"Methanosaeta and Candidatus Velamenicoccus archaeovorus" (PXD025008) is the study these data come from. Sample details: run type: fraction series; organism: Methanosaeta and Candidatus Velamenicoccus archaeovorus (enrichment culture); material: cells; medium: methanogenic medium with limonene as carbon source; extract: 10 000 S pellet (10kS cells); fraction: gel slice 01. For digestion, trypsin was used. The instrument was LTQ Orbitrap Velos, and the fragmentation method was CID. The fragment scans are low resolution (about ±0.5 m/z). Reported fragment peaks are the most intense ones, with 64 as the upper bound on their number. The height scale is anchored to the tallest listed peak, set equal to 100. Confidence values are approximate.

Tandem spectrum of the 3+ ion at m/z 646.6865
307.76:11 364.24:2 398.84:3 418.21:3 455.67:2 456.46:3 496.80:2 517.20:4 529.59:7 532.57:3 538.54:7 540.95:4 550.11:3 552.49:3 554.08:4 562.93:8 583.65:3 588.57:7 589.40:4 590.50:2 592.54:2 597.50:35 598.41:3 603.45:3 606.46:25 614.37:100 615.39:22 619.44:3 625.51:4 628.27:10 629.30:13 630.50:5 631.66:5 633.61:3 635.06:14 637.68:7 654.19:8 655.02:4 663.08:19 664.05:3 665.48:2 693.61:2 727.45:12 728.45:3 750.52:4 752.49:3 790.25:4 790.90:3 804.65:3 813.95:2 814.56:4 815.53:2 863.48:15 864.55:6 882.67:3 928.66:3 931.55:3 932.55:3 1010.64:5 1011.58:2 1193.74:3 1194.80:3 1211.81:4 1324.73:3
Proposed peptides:
* VLEHASLIFNSLPVNER | firm
Calculated monoisotopic mass: 1937.0371 Da | Mass error: +0.3 ppm | Intensity explained: 63% | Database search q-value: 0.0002
Peak labels:
418.21 → y3
614.37 → y5
307.76 → y5^2+
727.45 → y6
364.24 → y6^2+
814.56 → y7
928.66 → y8
538.54 → y9^2+
750.52 → b7
1010.64 → b9
562.93 → b10^2+
1211.81 → b11
606.46 → b11^2+
1324.73 → b12
663.08 → b12^2+
882.67 → b16^2+
619.44 → b6-18
597.50 → b11-18^2+
863.48 → b8 or y15^2+
615.39 → y5 iso1
728.45 → y6 iso1
815.53 → y7 iso1
1011.58 → b9 iso1